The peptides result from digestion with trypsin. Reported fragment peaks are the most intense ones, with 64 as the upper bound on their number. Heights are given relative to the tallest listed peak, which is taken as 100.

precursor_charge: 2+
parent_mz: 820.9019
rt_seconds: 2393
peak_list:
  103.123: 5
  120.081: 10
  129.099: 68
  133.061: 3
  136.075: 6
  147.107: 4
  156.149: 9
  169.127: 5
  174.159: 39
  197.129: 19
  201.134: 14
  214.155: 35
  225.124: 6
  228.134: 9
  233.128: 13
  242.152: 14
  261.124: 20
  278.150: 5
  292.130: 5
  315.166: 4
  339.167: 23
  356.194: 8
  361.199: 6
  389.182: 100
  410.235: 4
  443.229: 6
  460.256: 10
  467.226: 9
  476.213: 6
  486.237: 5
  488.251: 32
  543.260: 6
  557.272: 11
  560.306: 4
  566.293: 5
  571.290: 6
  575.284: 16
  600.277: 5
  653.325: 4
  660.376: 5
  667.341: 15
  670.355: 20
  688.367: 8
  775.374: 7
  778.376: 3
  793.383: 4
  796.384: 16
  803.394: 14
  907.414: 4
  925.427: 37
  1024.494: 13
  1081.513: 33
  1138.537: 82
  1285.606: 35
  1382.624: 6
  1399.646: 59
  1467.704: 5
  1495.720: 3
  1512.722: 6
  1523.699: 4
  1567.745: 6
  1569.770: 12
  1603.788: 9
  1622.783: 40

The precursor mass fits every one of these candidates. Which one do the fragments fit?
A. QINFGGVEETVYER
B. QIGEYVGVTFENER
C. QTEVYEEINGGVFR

Choose A, QINFGGVEETVYER. How many b and y ions match? 13 for A, 3 for B and 1 for C.

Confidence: 99%
Ions assigned:
467.226 y3
566.293 y4
667.341 y5
796.384 y6
925.427 y7
1024.494 y8
1081.513 y9
1138.537 y10
1285.606 y11
1399.646 y12
1512.722 y13
242.152 b2
356.194 b3
778.376 y6-H2O
907.414 y7-H2O
1382.624 y12-NH3
1495.720 y13-NH3
225.124 b2-NH3
339.167 b3-NH3
486.237 b4-NH3
543.260 b5-NH3
600.277 b6-NH3
214.155 a2
228.134 int(IN)
120.081 imm(F)
136.075 imm(Y)